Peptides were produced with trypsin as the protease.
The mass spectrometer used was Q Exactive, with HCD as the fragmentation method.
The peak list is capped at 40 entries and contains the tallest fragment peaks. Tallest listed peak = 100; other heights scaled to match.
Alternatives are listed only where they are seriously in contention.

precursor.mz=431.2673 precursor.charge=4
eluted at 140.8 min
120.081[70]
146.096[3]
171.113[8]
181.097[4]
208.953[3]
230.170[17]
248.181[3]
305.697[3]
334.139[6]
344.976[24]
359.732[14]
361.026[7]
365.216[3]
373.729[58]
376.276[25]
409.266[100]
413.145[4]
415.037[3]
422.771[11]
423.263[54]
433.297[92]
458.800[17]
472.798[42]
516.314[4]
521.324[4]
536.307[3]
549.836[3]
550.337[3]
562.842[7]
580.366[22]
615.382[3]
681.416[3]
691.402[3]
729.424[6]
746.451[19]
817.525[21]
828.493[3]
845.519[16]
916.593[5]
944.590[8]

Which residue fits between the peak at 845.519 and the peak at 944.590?
Gap 99.071: valine (V), residue mass 99.068.

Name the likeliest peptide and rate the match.
#1 (tmt)-RFVNVVPTFGK(tmt) (0.99)

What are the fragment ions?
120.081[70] imm. F
146.096[3] none
171.113[8] none
181.097[4] none
208.953[3] none
230.170[17] whole tag
248.181[3] none
305.697[3] none
334.139[6] none
344.976[24] none
359.732[14] none
361.026[7] none
365.216[3] b(4)-NH3 2+
373.729[58] b(4) 2+
376.276[25] y(1)
409.266[100] none
413.145[4] none
415.037[3] none
422.771[11] none
423.263[54] b(5) 2+
433.297[92] y(2)
458.800[17] none
472.798[42] b(6) 2+
516.314[4] b(2)-NH3
521.324[4] b(7) 2+
536.307[3] none
549.836[3] none
550.337[3] none
562.842[7] b(8)-H2O 2+
580.366[22] y(3)
615.382[3] b(3)-NH3
681.416[3] y(4)
691.402[3] none
729.424[6] b(4)-NH3
746.451[19] b(4)
817.525[21] a(5)
828.493[3] b(5)-NH3
845.519[16] b(5)
916.593[5] a(6)
944.590[8] b(6)